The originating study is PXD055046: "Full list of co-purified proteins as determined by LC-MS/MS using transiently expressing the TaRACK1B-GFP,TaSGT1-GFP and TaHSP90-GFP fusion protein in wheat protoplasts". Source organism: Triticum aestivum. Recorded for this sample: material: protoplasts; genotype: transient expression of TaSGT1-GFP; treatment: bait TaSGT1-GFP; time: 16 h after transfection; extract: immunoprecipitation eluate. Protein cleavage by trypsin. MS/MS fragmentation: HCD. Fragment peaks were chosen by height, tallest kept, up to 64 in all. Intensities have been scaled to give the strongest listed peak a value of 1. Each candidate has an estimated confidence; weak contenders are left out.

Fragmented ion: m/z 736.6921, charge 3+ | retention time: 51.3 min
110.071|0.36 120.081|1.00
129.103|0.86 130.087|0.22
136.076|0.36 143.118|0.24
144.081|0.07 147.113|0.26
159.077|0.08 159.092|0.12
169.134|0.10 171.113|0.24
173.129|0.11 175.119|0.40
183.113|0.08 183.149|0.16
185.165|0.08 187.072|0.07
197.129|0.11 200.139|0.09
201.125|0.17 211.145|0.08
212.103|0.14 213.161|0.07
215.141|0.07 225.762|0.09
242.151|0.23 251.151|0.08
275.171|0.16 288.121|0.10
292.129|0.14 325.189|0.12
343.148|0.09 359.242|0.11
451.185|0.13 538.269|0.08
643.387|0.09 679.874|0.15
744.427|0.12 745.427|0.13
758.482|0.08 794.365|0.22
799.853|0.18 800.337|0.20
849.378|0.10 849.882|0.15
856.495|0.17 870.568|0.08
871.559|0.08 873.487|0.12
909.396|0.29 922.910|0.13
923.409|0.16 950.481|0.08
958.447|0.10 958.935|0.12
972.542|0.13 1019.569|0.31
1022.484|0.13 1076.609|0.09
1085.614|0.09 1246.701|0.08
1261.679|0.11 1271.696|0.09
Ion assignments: 120.081: immonium F; 129.103: y1-H2O; 130.087: y1-NH3; 143.118: a2; 147.113: y1; 171.113: b2; 200.139: y2-H2O; 201.125: y2-NH3; 242.151: b3; 275.171: y3; 794.365: y8; 909.396: y9; 1022.484: y10
Peptide call: GLAAGLNGVGSAAM[Oxidation]IDGAEFDGAK
Conf.: good
Modified residues: oxidation on M14 | Molecular formula: C93H150N26O34S | Theoretical neutral mass: 2207.0528 Da | Precursor error: +0.7 ppm | Share of listed intensity explained: 39%